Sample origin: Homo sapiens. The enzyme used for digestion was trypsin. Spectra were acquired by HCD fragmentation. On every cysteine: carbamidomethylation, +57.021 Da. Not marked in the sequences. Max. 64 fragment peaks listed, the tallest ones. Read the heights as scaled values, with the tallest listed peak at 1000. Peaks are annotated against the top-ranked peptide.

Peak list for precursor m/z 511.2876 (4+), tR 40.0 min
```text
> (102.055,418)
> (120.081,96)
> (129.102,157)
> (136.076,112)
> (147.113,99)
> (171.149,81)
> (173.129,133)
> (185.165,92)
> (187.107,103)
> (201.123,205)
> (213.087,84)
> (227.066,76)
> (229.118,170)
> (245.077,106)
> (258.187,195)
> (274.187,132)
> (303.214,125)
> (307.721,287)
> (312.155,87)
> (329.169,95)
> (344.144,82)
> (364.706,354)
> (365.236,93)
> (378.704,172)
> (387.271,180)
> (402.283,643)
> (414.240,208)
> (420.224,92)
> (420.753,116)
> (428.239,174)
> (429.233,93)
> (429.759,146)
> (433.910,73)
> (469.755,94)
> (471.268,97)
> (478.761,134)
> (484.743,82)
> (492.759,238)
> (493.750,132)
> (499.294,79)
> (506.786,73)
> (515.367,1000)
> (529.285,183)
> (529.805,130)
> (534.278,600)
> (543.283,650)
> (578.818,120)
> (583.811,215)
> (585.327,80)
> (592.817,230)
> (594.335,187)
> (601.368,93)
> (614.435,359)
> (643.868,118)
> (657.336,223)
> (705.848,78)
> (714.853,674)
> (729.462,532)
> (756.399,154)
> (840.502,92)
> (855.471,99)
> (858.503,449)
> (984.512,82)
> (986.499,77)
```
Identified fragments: 515.37 y4 | 714.85 b13++ | 543.28 b10++ | 402.28 y3 | 534.28 b10-H2O++ | 729.46 y6 | 858.50 y7 | 102.06 Imm-E | 614.44 y5 | 307.72 y5++ | 492.76 b9++ | 592.82 b11++ | 657.34 b6 | 583.81 b11-H2O++ | 201.12 TV internal | 258.19 y4++ | 594.34 y10++ | 428.24 b8++ | 378.70 b7++ | 229.12 EV internal | 129.10 y1-H2O | 756.40 b7 | 429.76 y7++ | 173.13 TV-CO internal | 303.21 y2 | 643.87 y11++ | 420.75 y7-H2O++ | 245.08 ED internal | 147.11 y1 | 855.47 b8 | 471.27 b4 | 329.17 b6++ | 429.23 VVET internal | 365.24 y6++ | 840.50 y7-H2O | 344.14 VED internal | 984.51 b9 | 585.33 y10-H2O++ | 705.85 b13-H2O++ | 227.07 ED-H2O internal | 506.79 parent-H2O++++
Candidates, best first:
1. RGEKGEVVETVEDVIVRK 99%
Chemical formula: C87H152N26O30
Error: +2.2 ppm
Share of listed intensity explained: 78%
Precursor neutral mass: 2041.121 Da